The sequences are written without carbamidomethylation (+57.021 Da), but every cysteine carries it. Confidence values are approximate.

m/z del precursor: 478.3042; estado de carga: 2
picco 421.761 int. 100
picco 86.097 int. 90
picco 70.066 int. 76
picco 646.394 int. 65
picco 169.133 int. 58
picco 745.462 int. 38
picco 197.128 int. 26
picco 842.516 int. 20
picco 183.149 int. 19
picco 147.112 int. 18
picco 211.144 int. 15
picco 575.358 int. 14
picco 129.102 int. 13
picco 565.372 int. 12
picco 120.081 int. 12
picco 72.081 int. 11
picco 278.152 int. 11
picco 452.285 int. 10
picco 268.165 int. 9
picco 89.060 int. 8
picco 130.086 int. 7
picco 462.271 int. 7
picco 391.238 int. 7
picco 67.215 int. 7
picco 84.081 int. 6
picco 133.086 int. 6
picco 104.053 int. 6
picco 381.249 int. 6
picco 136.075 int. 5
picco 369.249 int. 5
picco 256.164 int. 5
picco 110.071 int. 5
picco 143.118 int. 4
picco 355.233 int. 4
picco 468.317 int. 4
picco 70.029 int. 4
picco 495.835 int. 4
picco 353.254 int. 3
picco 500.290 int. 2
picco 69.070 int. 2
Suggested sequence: IPVALALMK
ID confidence: very strong, 99%
Other possibilities: nothing close
PTMs: none; Monoisotopic mass: 954.5936 Da; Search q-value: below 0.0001; From protein: Uncharacterized protein (NEZAVI_LOCUS3451, A0A9P0ECZ3); Species: Nezara viridula; Measured neutral mass: 954.594 Da; Order not fixed by the main ion series: none
Peak identities:
70.07 → imm P
72.08 → imm V
84.08 → imm K-17
86.10 → imm L/I
104.05 → imm M
129.10 → y1-18
130.09 → y1-17
147.11 → y1
169.13 → int PV-28
183.15 → a2
197.13 → int PV
211.14 → b2
256.16 → int ALA
268.17 → int PVA
278.15 → y2
353.25 → a4
355.23 → int VALA
369.25 → int ALAL
381.25 → b4
391.24 → y3
421.76 → y8^2
452.29 → int PVALA
462.27 → y4
565.37 → b6
575.36 → y5
646.39 → y6
745.46 → y7
842.52 → y8

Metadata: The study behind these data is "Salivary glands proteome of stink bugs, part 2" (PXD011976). The sample was obtained from Nezara viridula. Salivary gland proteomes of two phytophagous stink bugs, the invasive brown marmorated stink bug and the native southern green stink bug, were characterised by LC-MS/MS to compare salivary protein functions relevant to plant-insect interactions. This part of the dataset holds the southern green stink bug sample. Sample conditions: material: salivary glands; sex and stage: mature female; extract: soluble protein extract, trypsin digest. Digest: trypsin. These spectra were measured on Q Exactive Plus.